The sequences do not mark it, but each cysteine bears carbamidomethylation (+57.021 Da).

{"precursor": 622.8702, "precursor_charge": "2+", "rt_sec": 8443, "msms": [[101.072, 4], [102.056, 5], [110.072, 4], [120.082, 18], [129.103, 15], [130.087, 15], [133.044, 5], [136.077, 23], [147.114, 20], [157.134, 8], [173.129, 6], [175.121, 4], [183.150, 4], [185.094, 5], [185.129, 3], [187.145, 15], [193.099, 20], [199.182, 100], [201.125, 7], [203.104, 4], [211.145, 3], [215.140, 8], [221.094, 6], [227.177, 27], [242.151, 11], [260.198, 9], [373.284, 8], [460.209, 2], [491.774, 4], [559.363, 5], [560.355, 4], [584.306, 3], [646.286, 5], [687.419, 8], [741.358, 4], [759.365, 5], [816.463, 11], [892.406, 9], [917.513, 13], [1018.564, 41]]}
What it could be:
#1 LITTQ(deam)QWLIK [95%]
Modifications: deamidation on Q5
Elemental formula: C59H97N13O16
Share of listed intensity explained: 66%
Residues whose order the peaks leave open: none
Fragment assignments:
Imm-Q: 101.072
y1-H2O+: 129.103
y1-NH3+: 130.087
y1+: 147.114
internal TT-H2O: 185.094
internal IT-CO: 187.145
a2+: 199.182
internal TT: 203.104
internal IT: 215.140
b2+: 227.177
y2+: 260.198
y3+: 373.284
internal TTQ(deam)Q: 460.209
y4+: 559.363
y5+: 687.419
y6+: 816.463
y7+: 917.513
y8+: 1018.564

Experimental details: Taxonomy: Homo sapiens. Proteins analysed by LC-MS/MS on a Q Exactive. Sample details: method: Q Exactive, LC-MS/MS. Protease: trypsin. Precursor fragmentation: HCD.